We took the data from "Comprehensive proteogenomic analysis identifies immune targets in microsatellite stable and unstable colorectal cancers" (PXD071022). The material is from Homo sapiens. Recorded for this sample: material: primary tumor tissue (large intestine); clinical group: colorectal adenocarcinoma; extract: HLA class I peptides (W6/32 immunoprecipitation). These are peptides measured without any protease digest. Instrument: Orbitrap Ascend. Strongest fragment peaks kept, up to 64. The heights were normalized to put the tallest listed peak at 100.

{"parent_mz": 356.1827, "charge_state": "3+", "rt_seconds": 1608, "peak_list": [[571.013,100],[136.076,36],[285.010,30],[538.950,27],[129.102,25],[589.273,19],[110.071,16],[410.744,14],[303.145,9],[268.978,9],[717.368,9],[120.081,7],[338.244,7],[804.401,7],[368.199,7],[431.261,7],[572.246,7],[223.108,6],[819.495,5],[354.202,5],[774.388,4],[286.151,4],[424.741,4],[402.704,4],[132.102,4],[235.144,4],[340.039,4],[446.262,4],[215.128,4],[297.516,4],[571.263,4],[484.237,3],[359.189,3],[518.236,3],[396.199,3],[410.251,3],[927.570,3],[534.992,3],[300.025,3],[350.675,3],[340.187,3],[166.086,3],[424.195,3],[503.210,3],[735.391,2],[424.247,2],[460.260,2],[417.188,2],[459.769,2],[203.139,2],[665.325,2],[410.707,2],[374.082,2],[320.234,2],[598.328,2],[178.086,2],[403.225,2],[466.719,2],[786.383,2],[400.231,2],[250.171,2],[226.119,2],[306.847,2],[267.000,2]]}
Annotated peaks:
H immonium 110.071
F immonium 120.081
Y immonium 136.076
y1 166.086
a2 235.144
y2 303.145
y6-NH3 2+ 350.675
y6 2+ 359.189
y7 2+ 402.704
y3 417.188
int. ATNH 424.195
b4-H2O 460.260
y8 2+ 484.237
y4 518.236
y5-H2O 571.263
y5-NH3 572.246
y5 589.273
y6 717.368
y7-H2O 786.383
y7 804.401
Sequence: VYSKATNHF
Posterior probability: 99%
Modified residues: none | Formula: C49H71N13O14 | Mass error: +1.8 ppm | Intensity explained: 31% | Backbone bonds with an ion: 8 of 8 | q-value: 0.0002 | Protein: Zinc finger protein castor homolog 1 (CASZ1, Q86V15) | Location: 660-668 | Precursor neutral mass: 1065.526 Da | Order not shown by the fragments: none